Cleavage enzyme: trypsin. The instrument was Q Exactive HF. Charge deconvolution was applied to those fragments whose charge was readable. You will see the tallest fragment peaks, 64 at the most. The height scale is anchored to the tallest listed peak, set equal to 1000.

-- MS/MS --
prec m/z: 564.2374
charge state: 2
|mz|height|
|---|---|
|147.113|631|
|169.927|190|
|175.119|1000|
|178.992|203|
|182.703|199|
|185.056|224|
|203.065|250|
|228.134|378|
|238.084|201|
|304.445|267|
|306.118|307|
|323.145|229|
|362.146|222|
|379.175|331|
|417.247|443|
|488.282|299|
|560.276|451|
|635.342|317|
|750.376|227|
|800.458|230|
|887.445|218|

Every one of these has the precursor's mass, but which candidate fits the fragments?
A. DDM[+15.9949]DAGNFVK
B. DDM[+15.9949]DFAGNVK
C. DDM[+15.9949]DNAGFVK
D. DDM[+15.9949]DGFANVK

B
A count of matched b and y ions gives 3 for A, 5 for B, 3 for C and 3 for D.

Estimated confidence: confident, 99%
What each peak is: 147.113 = y1, 417.247 = y4, 488.282 = y5, 635.342 = y6, 750.376 = y7, 203.065 = a2